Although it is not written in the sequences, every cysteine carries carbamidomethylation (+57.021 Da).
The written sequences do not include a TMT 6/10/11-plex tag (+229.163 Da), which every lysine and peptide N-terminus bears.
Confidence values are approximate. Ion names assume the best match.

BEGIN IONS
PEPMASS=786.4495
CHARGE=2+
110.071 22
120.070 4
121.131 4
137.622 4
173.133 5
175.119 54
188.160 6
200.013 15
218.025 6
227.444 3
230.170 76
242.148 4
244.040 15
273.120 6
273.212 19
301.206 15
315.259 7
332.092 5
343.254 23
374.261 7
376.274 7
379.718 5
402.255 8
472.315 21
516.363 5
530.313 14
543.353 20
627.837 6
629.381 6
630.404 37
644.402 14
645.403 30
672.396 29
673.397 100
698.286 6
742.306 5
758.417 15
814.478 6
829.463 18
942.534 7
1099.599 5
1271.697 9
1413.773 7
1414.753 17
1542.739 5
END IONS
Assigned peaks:
m/z 175.119: y1 +R
m/z 814.478: y7
m/z 1099.599: y10 +GVE
m/z 1271.697: y12 +TA
m/z 301.206: b1 +A
m/z 402.255: b2 +T
m/z 530.313: b4 +AG
m/z 629.381: b5 +V
m/z 758.417: b6 +E
m/z 829.463: b7 +A
m/z 942.534: b8 +L
m/z 273.120: y2-NH3
m/z 627.837: y12-NH3^2
m/z 273.212: a1
m/z 374.261: a2
m/z 230.170: cleaved tag
ID: ATAGVEALQLVDR (secure, 99%)
Modified residues: only the fixed ones | Chemical formula: C65[13C]4H119N18[15N]O22 | Share of listed intensity explained: 39% | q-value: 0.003 | Organism: Homo sapiens | Observed mass: 1570.884 Da | Order taken from the database: Q9-D12

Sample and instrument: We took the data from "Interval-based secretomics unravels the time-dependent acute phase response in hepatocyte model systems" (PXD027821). The sample analysed here came from Homo sapiens. The study measures time-resolved protein secretion of the hepatocyte cell lines HepG2 and HepaRG after acute-phase stimulation with IL1b or IL6, using short serum-free collection windows over several days. It also tests ADAM and matrix metalloprotease inhibitors, such as TAPI-0, for their effect on cell surface shedding. Samples were multiplexed with TMT labels. Recorded for this sample: material: secretome (cell culture supernatant). Digest: trypsin. Acquisition instrument: Q Exactive.